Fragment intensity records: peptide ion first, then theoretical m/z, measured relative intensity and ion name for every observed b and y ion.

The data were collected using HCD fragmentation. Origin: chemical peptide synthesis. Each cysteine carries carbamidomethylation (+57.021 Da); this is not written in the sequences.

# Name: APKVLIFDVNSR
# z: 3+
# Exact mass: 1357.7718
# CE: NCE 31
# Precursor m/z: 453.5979
[169.097, 50] (b2)
[175.119, 73] (y1)
[238.135, 17] (y4^2)
[255.176, 18] (b5^2)
[262.151, 84] (y2)
[297.192, 57] (b3)
[311.718, 12] (b6^2)
[369.182, 43] (y6^2)
[376.194, 560] (y3)
[396.261, 142] (b4)
[442.766, 17] (b8^2)
[475.262, 683] (y4)
[509.345, 607] (b5)
[590.289, 999] (y5)
[595.848, 17] (y10^2)
[622.429, 484] (b6)
[644.375, 19] (y11^2)
[737.358, 579] (y6)
[769.497, 22] (b7)
[850.442, 35] (y7)
[884.524, 74] (b8)
[963.526, 31] (y8)
[1062.594, 23] (y9)
$$$$

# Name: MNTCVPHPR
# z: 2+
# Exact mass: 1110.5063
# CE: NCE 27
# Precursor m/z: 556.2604
[175.119, 235] (y1)
[246.091, 216] (b2)
[272.172, 240] (y2)
[347.138, 77] (b3)
[433.719, 169] (y7^2)
[490.740, 160] (y8^2)
[506.283, 999] (y4)
[605.352, 227] (y5)
[606.237, 114] (b5)
[765.382, 213] (y6)
[840.349, 109] (b7)
[866.430, 339] (y7)
[980.473, 74] (y8)
$$$$

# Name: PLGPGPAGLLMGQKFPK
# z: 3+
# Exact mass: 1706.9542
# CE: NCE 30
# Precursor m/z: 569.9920
[147.113, 130] (y1)
[211.144, 367] (b2)
[244.166, 356] (y2)
[268.166, 163] (b3)
[352.708, 36] (y6^2)
[391.234, 115] (y3)
[418.228, 110] (y7^2)
[422.240, 65] (b5)
[474.770, 87] (y8^2)
[519.329, 39] (y4)
[531.312, 17] (y9^2)
[559.823, 26] (y10^2)
[590.330, 35] (b7)
[643.868, 114] (y12^2)
[647.351, 213] (b8)
[672.379, 139] (y13^2)
[704.409, 255] (y6)
[720.905, 313] (y14^2)
[732.905, 57] (b15^2)
[749.416, 999] (y15^2)
[760.435, 215] (b9)
[805.958, 234] (y16^2)
[835.449, 243] (y7)
[873.519, 102] (b10)
[948.534, 131] (y8)
[1061.618, 25] (y9)
[1189.676, 22] (y11)
$$$$

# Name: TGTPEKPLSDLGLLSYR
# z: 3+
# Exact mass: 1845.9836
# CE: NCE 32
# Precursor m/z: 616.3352
[159.076, 342] (b2)
[175.119, 110] (y1)
[260.124, 258] (b3)
[269.653, 31] (y4^2)
[326.195, 22] (y5^2)
[338.182, 97] (y2)
[354.706, 8] (y6^2)
[357.177, 3] (b4)
[411.248, 12] (y7^2)
[425.214, 583] (y3)
[456.245, 21] (b9^2)
[468.761, 17] (y8^2)
[486.219, 13] (b5)
[513.759, 11] (b10^2)
[538.298, 845] (y4)
[570.301, 3] (b11^2)
[598.812, 12] (b12^2)
[614.314, 23] (b6)
[617.346, 83] (y11^2)
[651.382, 239] (y5)
[681.393, 142] (y12^2)
[708.404, 999] (y6)
[745.914, 15] (y13^2)
[755.412, 4] (b15^2)
[794.441, 235] (y14^2)
[821.488, 145] (y7)
[824.451, 29] (b8)
[844.965, 20] (y15^2)
[873.475, 11] (y16^2)
[911.483, 10] (b9)
[936.515, 75] (y8)
[1023.547, 95] (y9)
[1026.510, 139] (b10)
[1136.631, 31] (y10)
[1139.594, 8] (b11)
[1196.616, 65] (b12)
[1233.684, 340] (y11)
[1309.700, 9] (b13)
[1361.779, 11] (y12)
[1490.821, 2] (y13)
$$$$

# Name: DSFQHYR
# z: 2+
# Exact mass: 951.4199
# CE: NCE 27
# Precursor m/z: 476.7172
[175.119, 217] (y1)
[203.066, 194] (b2)
[302.154, 70] (y4^2)
[338.182, 469] (y2)
[350.135, 66] (b3)
[375.688, 701] (y5^2)
[419.204, 793] (y6^2)
[475.241, 999] (y3)
[478.193, 45] (b4)
[603.300, 760] (y4)
[615.252, 104] (b5)
[750.368, 354] (y5)
[778.315, 47] (b6)
[837.400, 16] (y6)
$$$$

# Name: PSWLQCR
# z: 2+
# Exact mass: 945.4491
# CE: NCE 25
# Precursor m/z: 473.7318
[175.119, 31] (y1)
[185.092, 375] (b2)
[335.150, 87] (y2)
[371.171, 149] (b3)
[381.689, 81] (y5^2)
[425.205, 24] (y6^2)
[463.208, 400] (y3)
[484.255, 62] (b4)
[576.292, 513] (y4)
[612.314, 31] (b5)
[762.372, 923] (y5)
[849.404, 999] (y6)
$$$$

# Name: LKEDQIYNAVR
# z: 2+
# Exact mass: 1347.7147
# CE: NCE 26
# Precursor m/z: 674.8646
[175.119, 122] (y1)
[242.186, 336] (b2)
[274.187, 39] (y2)
[345.224, 50] (y3)
[371.229, 153] (b3)
[459.267, 104] (y4)
[486.256, 142] (b4)
[614.314, 83] (b5)
[618.323, 597] (y10^2)
[622.331, 384] (y5)
[727.398, 111] (b6)
[735.415, 213] (y6)
[863.473, 278] (y7)
[890.462, 41] (b7)
[978.500, 375] (y8)
[1004.505, 16] (b8)
[1075.542, 25] (b9)
[1107.543, 999] (y9)
[1174.610, 47] (b10)
[1235.638, 8] (y10)
$$$$

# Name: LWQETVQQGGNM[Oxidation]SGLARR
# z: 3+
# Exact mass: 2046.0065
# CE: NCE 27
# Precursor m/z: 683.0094
[175.119, 21] (y1)
[300.171, 207] (b2)
[428.229, 38] (b3)
[489.251, 10] (y9^2)
[517.762, 50] (y10^2)
[557.272, 20] (b4)
[581.791, 60] (y11^2)
[645.820, 158] (y12^2)
[658.320, 15] (b5)
[695.354, 127] (y13^2)
[745.878, 227] (y14^2)
[757.388, 7] (b6)
[810.400, 461] (y15^2)
[874.429, 999] (y16^2)
[967.469, 96] (y17^2)
$$$$

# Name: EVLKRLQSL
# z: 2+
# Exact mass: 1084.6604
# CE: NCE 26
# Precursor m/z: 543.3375
[132.102, 72] (y1)
[219.134, 183] (y2)
[229.118, 420] (b2)
[342.202, 42] (b3)
[347.193, 52] (y3)
[429.282, 764] (y7^2)
[434.274, 163] (b7^2)
[460.277, 96] (y4)
[477.790, 470] (b8^2)
[478.816, 371] (y8^2)
[616.378, 344] (y5)
[626.398, 87] (b5)
[739.482, 57] (b6)
[744.473, 549] (y6)
[857.557, 999] (y7)
[867.541, 159] (b7)
$$$$

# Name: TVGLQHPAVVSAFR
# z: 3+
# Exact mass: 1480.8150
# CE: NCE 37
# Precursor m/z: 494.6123
[175.119, 104] (y1)
[201.123, 91] (b2)
[258.145, 19] (b3)
[322.187, 16] (y2)
[393.224, 18] (y3)
[423.745, 43] (y8^2)
[480.257, 81] (y4)
[492.275, 42] (y9^2)
[579.325, 78] (y5)
[641.357, 45] (y12^2)
[678.393, 89] (y6)
[749.430, 107] (y7)
[846.483, 999] (y8)
[983.542, 106] (y9)
$$$$

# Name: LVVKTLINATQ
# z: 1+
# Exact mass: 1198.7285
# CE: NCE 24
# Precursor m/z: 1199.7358
[213.160, 17] (b2)
[312.228, 29] (b3)
[433.204, 23] (y4)
[440.323, 69] (b4)
[541.371, 162] (b5)
[546.288, 19] (y5)
[654.455, 382] (b6)
[659.372, 50] (y6)
[760.420, 139] (y7)
[767.539, 999] (b7)
[881.582, 295] (b8)
[888.515, 157] (y8)
[952.619, 782] (b9)
[987.583, 113] (y9)
[1053.667, 821] (b10)
$$$$

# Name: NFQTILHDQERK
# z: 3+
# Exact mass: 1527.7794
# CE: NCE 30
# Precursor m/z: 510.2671
[147.113, 61] (y1)
[262.119, 170] (b2)
[303.214, 76] (y2)
[338.175, 15] (y5^2)
[390.177, 72] (b3)
[406.704, 291] (y6^2)
[463.246, 342] (y7^2)
[485.243, 13] (b8^2)
[519.788, 190] (y8^2)
[560.315, 191] (y4)
[570.312, 999] (y9^2)
[634.341, 585] (y10^2)
[675.342, 273] (y5)
[707.875, 172] (y11^2)
[812.401, 317] (y6)
[925.485, 224] (y7)
[1038.569, 57] (y8)
[1139.617, 30] (y9)
$$$$

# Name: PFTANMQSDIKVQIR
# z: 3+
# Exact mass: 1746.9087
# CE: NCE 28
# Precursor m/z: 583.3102
[175.119, 70] (y1)
[245.128, 290] (b2)
[258.169, 5] (y4^2)
[288.203, 24] (y2)
[322.216, 63] (y5^2)
[346.176, 87] (b3)
[378.758, 188] (y6^2)
[416.262, 101] (y3)
[417.213, 20] (b4)
[436.272, 14] (y7^2)
[479.788, 42] (y8^2)
[515.330, 203] (y4)
[531.256, 40] (b5)
[543.817, 61] (y9^2)
[609.337, 95] (y10^2)
[643.425, 149] (y5)
[662.297, 29] (b6)
[666.359, 208] (y11^2)
[701.877, 264] (y12^2)
[752.401, 999] (y13^2)
[756.509, 57] (y6)
[790.355, 12] (b7)
[825.935, 401] (y14^2)
[871.536, 44] (y7)
[958.568, 117] (y8)
[992.414, 76] (b9)
[1086.627, 54] (y9)
[1217.667, 17] (y10)
[1331.710, 12] (y11)
$$$$

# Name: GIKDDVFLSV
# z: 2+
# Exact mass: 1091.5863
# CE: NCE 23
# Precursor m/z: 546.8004
[118.086, 117] (y1)
[171.113, 22] (b2)
[205.118, 999] (y2)
[299.208, 10] (b3)
[318.202, 99] (y3)
[388.203, 56] (b7^2)
[414.235, 15] (b4)
[444.745, 135] (b8^2)
[465.271, 60] (y4)
[488.261, 156] (b9^2)
[518.290, 8] (y9^2)
[529.262, 23] (b5)
[564.339, 3] (y5)
[628.330, 185] (b6)
[775.398, 483] (b7)
[888.483, 660] (b8)
[922.488, 67] (y8)
[975.515, 122] (b9)
$$$$